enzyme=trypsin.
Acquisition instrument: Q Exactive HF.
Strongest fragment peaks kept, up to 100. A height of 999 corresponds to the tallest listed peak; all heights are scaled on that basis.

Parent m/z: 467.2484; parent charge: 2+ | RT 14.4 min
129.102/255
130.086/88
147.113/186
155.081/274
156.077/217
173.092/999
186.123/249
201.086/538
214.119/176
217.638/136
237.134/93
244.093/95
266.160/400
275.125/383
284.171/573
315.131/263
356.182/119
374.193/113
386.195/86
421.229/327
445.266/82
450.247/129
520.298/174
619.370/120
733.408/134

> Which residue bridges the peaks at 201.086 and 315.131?
A residue mass of 114.043, that of asparagine (N), matches the observed gap of 114.045.

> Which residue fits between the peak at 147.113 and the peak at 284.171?
Taking the difference yields 137.058, in agreement with histidine (H), residue mass 137.059.

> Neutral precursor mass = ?
M = (m/z − 1.00728) × 2 = 932.482 Da.

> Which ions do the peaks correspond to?
y1 +K	147.113
y2 +H	284.171
y3 +H	421.229
y4 +V	520.298
y5 +V	619.370
y6 +N	733.408
b2 +AE	201.086
b3 +N	315.131
y1-18	129.102
y1-17	130.086
y2-18	266.160
a2	173.092
int NV-28	186.123
int NV	214.119
int VH	237.134
int EN	244.093
int HH	275.125
int VHH	374.193
int NVVH	450.247

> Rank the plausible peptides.
AENVVHHK (prob. 99%)

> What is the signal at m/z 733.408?
The annotation at m/z 733.408 is y6, which stands for the last 6 residues (NVVHHK), charge 1+.

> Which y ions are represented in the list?
y1, y2, y3, y4, y5 and y6.

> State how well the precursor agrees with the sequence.
Using the theoretical m/z of 467.2487, one obtains an error of -0.6 ppm.

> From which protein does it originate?
Endoribonuclease (PMI2833, B4EZ73, Proteus mirabilis), residues 22 to 29.